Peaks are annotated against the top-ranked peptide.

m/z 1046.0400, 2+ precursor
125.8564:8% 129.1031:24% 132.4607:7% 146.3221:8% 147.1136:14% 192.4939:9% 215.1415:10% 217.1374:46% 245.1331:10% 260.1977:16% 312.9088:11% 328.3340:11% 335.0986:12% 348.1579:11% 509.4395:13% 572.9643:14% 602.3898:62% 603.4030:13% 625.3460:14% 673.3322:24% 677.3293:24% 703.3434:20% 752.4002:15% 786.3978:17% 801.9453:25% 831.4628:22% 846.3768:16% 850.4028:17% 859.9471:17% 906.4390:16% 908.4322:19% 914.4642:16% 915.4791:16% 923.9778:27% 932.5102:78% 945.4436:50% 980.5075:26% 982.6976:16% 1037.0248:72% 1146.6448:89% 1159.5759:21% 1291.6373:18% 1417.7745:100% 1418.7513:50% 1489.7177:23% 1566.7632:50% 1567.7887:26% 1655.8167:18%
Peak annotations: 129.1031 y1-H2O | 147.1136 y1 | 215.1415 TI internal | 217.1374 a2 | 245.1331 b2 | 260.1977 y2 | 602.3898 y6 | 801.9453 y16 2+ | 831.4628 y8 | 846.3768 b8 | 915.4791 y9-NH3 | 923.9778 y18 2+ | 932.5102 y9 | 945.4436 b9 | 1037.0248 precursor-H2O 2+ | 1146.6448 y11 | 1159.5759 b11 | 1417.7745 y14
Best match: MIQ[+0.9840]DGKGDVTITNDGATILK
Certainty: secure, 99%
Elemental formula: C88H151N23O33S; Share of listed intensity explained: 56%; Protein match: T-complex protein 1 subunit delta (CCT4, P50991); Position in protein: 60-79; Taxon: Homo sapiens

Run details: Derived from Homo sapiens. enzyme=trypsin. Peptides were fragmented with HCD.